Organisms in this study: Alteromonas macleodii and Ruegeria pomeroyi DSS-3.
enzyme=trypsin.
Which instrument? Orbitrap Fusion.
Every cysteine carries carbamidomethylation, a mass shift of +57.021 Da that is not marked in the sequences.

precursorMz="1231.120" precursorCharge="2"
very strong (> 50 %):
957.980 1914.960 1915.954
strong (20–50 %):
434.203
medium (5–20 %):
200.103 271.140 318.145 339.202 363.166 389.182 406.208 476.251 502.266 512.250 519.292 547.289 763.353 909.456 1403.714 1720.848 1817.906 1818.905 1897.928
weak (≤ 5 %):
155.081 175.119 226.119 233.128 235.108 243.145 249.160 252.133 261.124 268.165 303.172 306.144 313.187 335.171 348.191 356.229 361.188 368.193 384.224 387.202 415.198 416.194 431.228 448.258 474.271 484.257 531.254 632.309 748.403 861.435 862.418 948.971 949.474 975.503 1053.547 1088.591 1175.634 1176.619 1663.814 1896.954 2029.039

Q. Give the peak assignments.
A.
mz,ion
175.119,y1 +R
632.309,y7
763.353,y8 +M
862.418,y9 +V
975.503,y10 +L
1088.591,y11 +I
1403.714,y14 +PMS
1663.814,y16 +PY
1720.848,y17 +G
1817.906,y18 +P
909.456,y18^2
1914.960,y19 +P
957.980,y19^2
200.103,b3 +AGA
271.140,b4 +A
434.203,b5 +Y
547.289,b6 +I
1896.954,y19-18
1897.928,y19-17
948.971,y19-18^2
949.474,y19-17^2
416.194,b5-18
243.145,a4
406.208,a5
519.292,a6
155.081,internal PG
233.128,internal PY-28
235.108,internal AY
252.133,internal PPG
261.124,internal PY
306.144,internal AAY
318.145,internal GPY
348.191,internal AYI
363.166,internal GAAY
415.198,internal PGPY
512.250,internal PPGPY
1818.905,y18 isotope
1915.954,y19 isotope

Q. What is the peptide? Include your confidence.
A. AGAAYIPPGPYPMSILVMGGSQGAR 0.99

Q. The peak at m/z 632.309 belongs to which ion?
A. m/z 632.309, ion y7, the last 7 residues (GGSQGAR), charge 1+.

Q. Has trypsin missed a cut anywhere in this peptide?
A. There are none.